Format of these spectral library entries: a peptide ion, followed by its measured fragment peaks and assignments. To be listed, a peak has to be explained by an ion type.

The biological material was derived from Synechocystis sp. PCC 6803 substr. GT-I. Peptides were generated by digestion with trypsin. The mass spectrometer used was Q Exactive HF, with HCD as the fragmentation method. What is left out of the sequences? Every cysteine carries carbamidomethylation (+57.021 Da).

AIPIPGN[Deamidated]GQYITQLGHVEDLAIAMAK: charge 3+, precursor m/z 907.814
211.144 32 internal IP
218.150 7 y2
270.108 6 internal PGN[Deamidated]
282.181 32 b3
349.190 7 y3
367.270 4 a4
395.265 5 b4
420.227 13 y4
455.188 6 internal PGN[Deamidated]GQ
533.312 5 y5
599.319 4 y11++
604.348 4 y6
618.252 6 internal PGN[Deamidated]GQY
717.432 8 y7
798.924 7 y15++
832.459 4 y8
855.464 5 y16++
936.999 5 y17++
961.507 11 y9
1029.538 15 y19++
1060.571 9 y10
1087.052 14 y20++
1155.083 6 y22-H2O++
1155.589 9 y22-H2O++ isotope
1164.089 100 y22++
1197.631 5 y11
1254.651 16 y12
1269.157 5 y24++
1367.740 7 y13
1495.789 3 y14
1596.843 11 y15
1709.919 3 y16
Certainty: very high